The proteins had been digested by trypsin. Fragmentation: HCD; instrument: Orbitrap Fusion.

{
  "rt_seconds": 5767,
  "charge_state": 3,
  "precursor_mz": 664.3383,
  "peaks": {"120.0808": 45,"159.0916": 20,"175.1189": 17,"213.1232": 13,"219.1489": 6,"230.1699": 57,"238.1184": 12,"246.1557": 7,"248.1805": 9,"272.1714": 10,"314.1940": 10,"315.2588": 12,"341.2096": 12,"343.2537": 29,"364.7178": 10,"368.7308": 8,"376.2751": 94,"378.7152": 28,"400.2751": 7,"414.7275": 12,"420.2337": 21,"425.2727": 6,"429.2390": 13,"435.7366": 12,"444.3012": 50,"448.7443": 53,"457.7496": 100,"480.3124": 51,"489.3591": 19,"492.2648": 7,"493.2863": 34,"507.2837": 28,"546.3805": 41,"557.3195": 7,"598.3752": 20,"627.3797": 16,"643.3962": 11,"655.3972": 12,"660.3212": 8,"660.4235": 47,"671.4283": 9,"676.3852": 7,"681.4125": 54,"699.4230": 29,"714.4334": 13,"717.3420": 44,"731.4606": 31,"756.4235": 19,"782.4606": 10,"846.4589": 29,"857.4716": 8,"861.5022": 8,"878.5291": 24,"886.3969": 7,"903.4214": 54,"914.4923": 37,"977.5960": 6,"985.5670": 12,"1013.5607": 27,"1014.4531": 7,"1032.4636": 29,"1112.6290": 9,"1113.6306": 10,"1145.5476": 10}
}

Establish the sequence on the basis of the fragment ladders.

The precursor has m/z 664.3383 and charge 3+, which gives a neutral mass of 1989.993 Da.

In the y series, reading runs from the C-terminus and begins at water plus a proton (19.018):
y1 175.1189: +156.1011 = R
y2 246.1557: +71.0368 = A
y(n) 660.3212: +414.1655 = residues left unassigned
y(n) 717.3420: +57.0208 = G
y(n) 903.4214: +186.0794 = W
y(n) 1032.4636: +129.0422 = E
y(n) 1145.5476: +113.0840 = L/I
Subtract the last y ion from the whole peptide (MH+): 845.45 = residues left unassigned

b ladder (N-terminus first), start = proton (1.007):
b1 343.2537: +342.2464 = L/I with the terminal +229.16
b2 444.3012: +101.0475 = T
b4 598.3752: +154.0740 = a mass that would fit G + P
b5 699.4230: +101.0478 = T
b6 846.4589: +147.0359 = M(+15.99)

Sequence with mass gaps: [TMT6plex]-LT<154.0740>TM[Oxidation]LEWG<414.1655>AR. Any L could be I.

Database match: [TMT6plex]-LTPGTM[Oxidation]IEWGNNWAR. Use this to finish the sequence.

154.0740 = PG (calculated 154.074)
414.1655 = NNW (calculated 414.165)
Total: 1989.993 Da calculated, 1989.993 Da from the precursor.

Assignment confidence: 0.99
Fragment assignments: 230.17: whole tag; 903.42: y_7; 681.41: b_5-H2O; 444.30: b_2; 717.34: y_6; 343.25: b_1; 846.46: b_6; 1032.46: y_8; 699.42: b_5; 598.38: b_4; 159.09: imm W; 175.12: y_1; 315.26: a_1; 782.46: b_6-CH4SO; 1145.55: y_9; 671.43: a_5; 660.32: y_5; 886.40: y_7-NH3; 1014.45: y_8-H2O; 246.16: y_2
Likely interfering peptide: [TMT6plex]-LHFETGVVFANGIK[TMT6plex], 3+, precursor 664.06. Ions: 376.28: y_1; 480.31: b_2; 489.36: y_2; 546.38: y_3; 627.38: b_3; 660.42: y_4; 731.46: y_5; 756.42: b_4; 857.47: b_5; 878.53: y_6; 914.49: b_6; 977.60: y_7; 1013.56: b_7; 1112.63: b_8